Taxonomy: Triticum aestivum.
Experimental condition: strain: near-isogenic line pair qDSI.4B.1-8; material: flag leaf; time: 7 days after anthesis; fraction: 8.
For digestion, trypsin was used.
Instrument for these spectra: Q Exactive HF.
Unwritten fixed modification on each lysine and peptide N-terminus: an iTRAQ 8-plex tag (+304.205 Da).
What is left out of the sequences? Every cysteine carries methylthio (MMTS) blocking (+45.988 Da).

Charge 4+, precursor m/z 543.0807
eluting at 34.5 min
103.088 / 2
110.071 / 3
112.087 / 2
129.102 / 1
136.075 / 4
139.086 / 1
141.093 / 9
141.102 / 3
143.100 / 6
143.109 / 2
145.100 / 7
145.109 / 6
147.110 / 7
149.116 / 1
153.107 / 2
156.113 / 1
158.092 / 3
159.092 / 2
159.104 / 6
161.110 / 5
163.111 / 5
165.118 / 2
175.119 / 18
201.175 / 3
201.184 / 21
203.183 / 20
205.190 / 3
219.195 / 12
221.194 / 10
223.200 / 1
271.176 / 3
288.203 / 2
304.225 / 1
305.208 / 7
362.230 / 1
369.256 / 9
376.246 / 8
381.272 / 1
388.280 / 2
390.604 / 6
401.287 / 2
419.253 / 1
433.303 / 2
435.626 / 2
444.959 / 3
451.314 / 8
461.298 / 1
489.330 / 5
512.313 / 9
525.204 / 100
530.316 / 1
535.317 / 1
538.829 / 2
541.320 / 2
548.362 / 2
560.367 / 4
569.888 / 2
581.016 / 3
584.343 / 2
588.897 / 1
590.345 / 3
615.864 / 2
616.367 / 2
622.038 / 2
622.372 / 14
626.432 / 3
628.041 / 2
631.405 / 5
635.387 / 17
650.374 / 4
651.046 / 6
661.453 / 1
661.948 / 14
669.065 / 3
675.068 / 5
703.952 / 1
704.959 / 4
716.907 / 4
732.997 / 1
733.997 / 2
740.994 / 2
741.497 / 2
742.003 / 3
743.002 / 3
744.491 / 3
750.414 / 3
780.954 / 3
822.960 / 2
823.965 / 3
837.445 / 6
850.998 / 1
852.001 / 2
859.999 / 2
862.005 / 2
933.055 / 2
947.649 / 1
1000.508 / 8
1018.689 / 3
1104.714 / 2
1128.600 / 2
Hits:
1) KKYSDSFILR [0.90]
Theoretical neutral mass: 2168.3086 Da | Error: -6.8 ppm | Bonds covered: 9 of 9 | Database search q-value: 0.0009 | Neutral mass: 2168.294 Da
Interpreted peaks:
112.087 → immonium R-NH3
136.075 → immonium Y
158.092 → y1-NH3
175.119 → y1
271.176 → y2-NH3
288.203 → y2
369.256 → b1++
390.604 → b2+++
401.287 → y3
444.959 → b3+++
512.313 → b5+++
538.829 → precursor-NH3++++
541.320 → b6+++
548.362 → y4
590.345 → b7+++
628.041 → b8+++
635.387 → y5
716.907 → y9++
750.414 → y6
837.445 → y7
933.055 → b8-NH3++
1000.508 → y8